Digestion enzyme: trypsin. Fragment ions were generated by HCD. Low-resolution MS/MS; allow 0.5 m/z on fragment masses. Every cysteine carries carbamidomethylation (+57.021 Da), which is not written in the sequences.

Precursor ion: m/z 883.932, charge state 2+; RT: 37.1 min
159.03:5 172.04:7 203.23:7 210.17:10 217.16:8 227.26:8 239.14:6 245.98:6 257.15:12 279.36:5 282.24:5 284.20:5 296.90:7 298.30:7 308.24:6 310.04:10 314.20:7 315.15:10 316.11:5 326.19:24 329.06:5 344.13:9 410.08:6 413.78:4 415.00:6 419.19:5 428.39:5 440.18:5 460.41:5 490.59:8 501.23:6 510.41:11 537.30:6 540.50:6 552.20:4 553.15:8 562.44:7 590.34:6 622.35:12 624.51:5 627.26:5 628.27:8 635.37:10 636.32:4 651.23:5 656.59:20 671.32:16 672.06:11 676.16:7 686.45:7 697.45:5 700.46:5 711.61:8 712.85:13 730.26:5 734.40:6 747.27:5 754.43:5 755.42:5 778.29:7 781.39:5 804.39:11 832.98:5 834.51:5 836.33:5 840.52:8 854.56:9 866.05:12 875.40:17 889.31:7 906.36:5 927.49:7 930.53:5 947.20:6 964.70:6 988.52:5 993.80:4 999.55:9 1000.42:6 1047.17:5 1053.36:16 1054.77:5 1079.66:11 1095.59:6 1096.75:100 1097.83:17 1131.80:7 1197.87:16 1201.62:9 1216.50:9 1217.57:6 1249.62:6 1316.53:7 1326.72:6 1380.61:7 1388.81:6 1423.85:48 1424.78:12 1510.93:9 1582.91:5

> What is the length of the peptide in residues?
Number of residues: 18.

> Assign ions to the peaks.
m/z 686.45: y(7)
m/z 999.55: y(10)
m/z 1096.75: y(11)
m/z 1197.87: y(12)
m/z 1326.72: y(13)
m/z 1423.85: y(14)
m/z 712.85: y(14) 2+
m/z 1510.93: y(15)
m/z 257.15: b(3)
m/z 344.13: b(4)
m/z 671.32: b(7)
m/z 1079.66: y(11)-NH3
m/z 239.14: b(3)-H2O
m/z 326.19: b(4)-H2O
m/z 875.40: precursor-H2O 2+
m/z 1000.42: y(10) M+1
m/z 1097.83: y(11) M+1

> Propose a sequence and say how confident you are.
QGASPETPPSEAGTNPVK
Posterior probability: 0.99

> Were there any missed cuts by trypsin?
Missed cleavages: none.

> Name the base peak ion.
What appears at m/z 1096.75 is y(11), namely the last 11 residues (PPSEAGTNPVK), charge 1+.

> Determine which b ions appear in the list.
b3, b4 and b7.